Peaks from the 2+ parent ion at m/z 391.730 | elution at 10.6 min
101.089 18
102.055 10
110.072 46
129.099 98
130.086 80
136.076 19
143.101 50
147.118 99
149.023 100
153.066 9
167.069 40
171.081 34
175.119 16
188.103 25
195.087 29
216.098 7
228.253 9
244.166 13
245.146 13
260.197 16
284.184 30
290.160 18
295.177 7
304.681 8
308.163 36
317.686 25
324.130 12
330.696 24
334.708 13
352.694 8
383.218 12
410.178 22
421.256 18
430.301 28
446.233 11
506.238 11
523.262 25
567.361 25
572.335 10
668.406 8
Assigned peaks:
260.197	y2
430.301	y4
567.361	y5
284.184	y5(2+)
668.406	y6
334.708	y6(2+)
216.098	b2
410.178	b4
523.262	b5
130.086	y1-NH3
506.238	b5-NH3
188.103	a2
383.218	precursor-NH3(2+)
421.256	internal HGLI
110.072	Imm-H
Candidate: NTHGLIK [0.99]
Modified residues: none
Molecular formula: C34H59N11O10
Calculated monoisotopic mass: 781.4446 Da
Matched intensity: 34%
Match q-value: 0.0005
Source protein: Focadhesin (FOCAD, Q5VW36)
Position in protein: 97-103
Species: Homo sapiens
Neutral mass: 781.445 Da
Stretches of unproven order: I6-K7

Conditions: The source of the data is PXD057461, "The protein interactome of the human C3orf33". This one is from Homo sapiens. The sample: strain: U2OS; material: cells; genotype: stable expression of 3xFlag-tagged C3orf33; treatment: anti-Flag affinity purification; medium: DMEM high glucose with 10% FBS; extract: anti-Flag bead eluate (3xFlag peptide competition). Proteins were subjected to digestion with trypsin. The spectra were recorded on Q Exactive.